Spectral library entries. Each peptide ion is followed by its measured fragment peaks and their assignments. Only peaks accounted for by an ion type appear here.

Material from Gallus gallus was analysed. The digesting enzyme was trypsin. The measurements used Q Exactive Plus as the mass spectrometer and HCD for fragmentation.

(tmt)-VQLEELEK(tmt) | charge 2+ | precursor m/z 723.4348
1. 230.170,100 tag ion
2. 301.243,20 a1
3. 329.238,32 b1
4. 376.275,46 y1
5. 457.295,30 b2
6. 505.318,12 y2
7. 542.386,7 a3
8. 570.380,12 b3
9. 618.401,17 y3
10. 699.423,18 b4
11. 714.432,9 precursor-H2O^2
12. 714.927,9 precursor-NH3^2
13. 747.446,15 y4
14. 828.465,22 b5
15. 876.488,13 y5
16. 941.551,9 b6
17. 989.570,16 y6
18. 1070.589,13 b7
19. 1099.619,6 y7-H2O
20. 1100.598,8 y7-NH3
21. 1117.627,20 y7
Estimated confidence: very strong

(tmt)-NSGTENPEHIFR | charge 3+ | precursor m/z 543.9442
1. 102.055,39 E immonium
2. 110.071,97 H immonium
3. 112.087,13 R-NH3 immonium
4. 158.091,17 y1-NH3
5. 175.119,73 y1
6. 199.107,13 PE-CO internal
7. 223.154,16 HI-CO internal
8. 227.102,14 PE internal
9. 230.170,51 tag ion
10. 251.149,19 HI internal
11. 286.668,34 y4^2
12. 322.185,30 y2
13. 344.213,15 b1
14. 364.159,13 PEH internal
15. 399.717,36 y6^2
16. 431.242,21 b2
17. 435.274,45 y3
18. 488.266,46 b3
19. 561.316,20 a4
20. 571.299,22 b4-H2O
21. 572.330,100 y4
22. 589.313,59 b4
23. 683.358,18 y5-H2O
24. 690.356,17 a5
25. 701.372,42 y5
26. 718.354,74 b5
27. 798.422,79 y6
28. 815.371,18 b6-NH3
29. 832.398,50 b6
Estimated confidence: very strong

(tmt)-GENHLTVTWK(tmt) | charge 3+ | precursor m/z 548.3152
1. 102.055,22 E immonium
2. 110.071,99 H immonium
3. 230.170,100 tag ion
4. 334.171,44 b4^2
5. 376.275,49 y1
6. 432.232,20 b6-H2O^2
7. 530.275,45 b3
8. 562.354,18 y2
9. 663.403,22 y3
10. 667.331,20 b4
11. 863.516,17 y5
Estimated confidence: very strong

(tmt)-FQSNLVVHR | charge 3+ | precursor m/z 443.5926
1. 110.071,26 H immonium
2. 120.081,9 F immonium
3. 156.592,7 y2^2
4. 158.092,8 y1-NH3
5. 175.118,66 y1
6. 202.082,5 SN internal
7. 206.126,7 y3^2
8. 230.170,18 tag ion
9. 237.134,16 VH internal
10. 295.150,21 y2-NH3
11. 312.177,34 y2
12. 349.243,9 a1
13. 377.238,33 b1
14. 394.218,8 y3-NH3
15. 411.245,100 y3
16. 477.300,8 a2
17. 505.296,48 b2
18. 510.314,62 y4
19. 564.332,6 a3
20. 574.318,16 b3-H2O
21. 575.305,8 b3-NH3
22. 592.327,26 b3
23. 623.399,18 y5
24. 678.374,16 a4
25. 689.345,6 b4-NH3
26. 706.370,78 b4
27. 819.455,17 b5
Estimated confidence: very strong

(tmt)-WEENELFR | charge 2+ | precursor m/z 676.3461
1. 102.055,14 E immonium
2. 120.081,53 F immonium
3. 158.092,15 y1-NH3
4. 175.119,59 y1
5. 230.170,100 tag ion
6. 305.160,17 y2-NH3
7. 416.246,14 b1
8. 435.273,21 y3
9. 545.295,20 b2
10. 674.329,19 b3
11. 678.353,16 y5
12. 788.370,29 b4
13. 807.392,15 y6
14. 917.416,70 b5
15. 936.430,21 y7
16. 1030.504,25 b6
Estimated confidence: very strong

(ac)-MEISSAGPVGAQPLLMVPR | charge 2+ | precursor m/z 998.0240
1. 102.055,23 E immonium
2. 146.063,27 a1
3. 174.057,69 b1
4. 175.119,17 y1
5. 254.147,17 GPV internal
6. 272.171,63 y2
7. 303.099,100 b2
8. 371.240,29 y3
9. 388.188,14 a3
10. 416.183,60 b3
11. 485.206,21 b4-H2O
12. 502.282,13 y4
13. 503.216,22 b4
14. 615.363,24 y5
15. 825.492,42 y7
16. 953.555,17 y8
17. 1081.607,49 y10
18. 1277.734,54 y12
Estimated confidence: very strong